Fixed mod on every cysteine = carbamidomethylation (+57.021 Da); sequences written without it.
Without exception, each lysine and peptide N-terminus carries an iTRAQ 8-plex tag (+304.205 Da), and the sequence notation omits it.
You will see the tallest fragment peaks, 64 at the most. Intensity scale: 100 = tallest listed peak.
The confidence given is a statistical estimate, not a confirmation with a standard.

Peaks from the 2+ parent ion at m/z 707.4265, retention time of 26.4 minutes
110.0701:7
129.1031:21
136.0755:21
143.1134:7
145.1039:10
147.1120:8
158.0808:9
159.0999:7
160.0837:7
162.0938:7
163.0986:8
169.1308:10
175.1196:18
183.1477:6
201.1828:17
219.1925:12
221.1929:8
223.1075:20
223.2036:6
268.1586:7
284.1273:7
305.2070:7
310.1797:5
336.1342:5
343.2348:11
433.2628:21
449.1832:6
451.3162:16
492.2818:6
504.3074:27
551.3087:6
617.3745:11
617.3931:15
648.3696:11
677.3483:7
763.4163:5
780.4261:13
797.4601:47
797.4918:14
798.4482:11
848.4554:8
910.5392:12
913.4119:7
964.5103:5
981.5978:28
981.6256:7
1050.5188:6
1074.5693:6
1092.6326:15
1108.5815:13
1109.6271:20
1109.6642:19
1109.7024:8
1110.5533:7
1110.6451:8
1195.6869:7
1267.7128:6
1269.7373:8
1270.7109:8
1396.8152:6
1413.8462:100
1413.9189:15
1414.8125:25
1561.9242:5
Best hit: QAIPIGLQNR
Conf.: 90%
Modifications: only the fixed ones | Chemical formula: C55[13C]7H108N19[15N]O17 | Monoisotopic mass: 1412.8407 Da | Mass error: -1.6 ppm | Share of listed intensity explained: 34% | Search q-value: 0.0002 | From protein: RNA helicase (DDX23, A0ABI8AK05) | Protein positions: 420-429 | Protein's organism: Felis catus | Measured neutral mass: 1412.838 Da | Residues whose order the peaks leave open: P4-N9
Assignments: 1413.8462 is parent, 797.4601 is y7, 981.5978 is y9, 504.3074 is b2, 433.2628 is b1, 175.1196 is y1, 617.3931 is b3, 780.4261 is y7-NH3, 910.5392 is y8

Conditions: Material from Felis catus was analysed. The sample: time: 7 days post-infection. The digesting enzyme was trypsin. Spectrometer: TripleTOF 5600.